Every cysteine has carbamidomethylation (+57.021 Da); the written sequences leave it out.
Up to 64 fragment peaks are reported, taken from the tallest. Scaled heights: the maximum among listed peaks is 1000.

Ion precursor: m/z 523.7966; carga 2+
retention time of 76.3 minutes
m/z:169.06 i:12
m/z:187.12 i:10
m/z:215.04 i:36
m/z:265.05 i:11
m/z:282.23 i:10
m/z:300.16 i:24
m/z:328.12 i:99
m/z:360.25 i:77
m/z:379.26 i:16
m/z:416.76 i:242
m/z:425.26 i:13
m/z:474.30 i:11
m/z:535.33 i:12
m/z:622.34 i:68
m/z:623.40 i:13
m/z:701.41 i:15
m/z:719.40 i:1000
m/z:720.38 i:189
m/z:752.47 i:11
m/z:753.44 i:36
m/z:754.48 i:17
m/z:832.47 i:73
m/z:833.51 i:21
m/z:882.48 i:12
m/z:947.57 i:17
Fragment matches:
- 622.34: y5
- 719.40: y6
- 360.25: y6++
- 832.47: y7
- 416.76: y7++
- 215.04: b2
- 328.12: b3
- 425.26: b4
- 701.41: y6-H2O
- 882.48: b8-H2O
- 187.12: a2
- 300.16: a3
- 623.40: y5 iso1
- 720.38: y6 iso1
- 833.51: y7 iso1
Sequence: VDIPSFQLK
Estimated confidence: very high, 99%
Modifications: none
Elemental formula: C49H79N11O14
Calculated monoisotopic mass: 1045.5808 Da
Backbone bonds with an ion: 3 of 8
Residues whose order the peaks leave open: V1-D2, S5-K9

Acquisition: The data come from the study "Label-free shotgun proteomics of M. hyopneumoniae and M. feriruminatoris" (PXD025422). Species in the dataset: Mesomycoplasma hyopneumoniae 232 and Mycoplasma feriruminatoris. Conditions of this sample: strain: 232; material: cells; medium: Hayflick medium without glucose with 0.5% sodium pyruvate; time: 48 h growth. Protease: trypsin. Acquisition details: instrument LTQ Orbitrap Velos, fragmentation CID. Fragment tolerance: 0.5 m/z.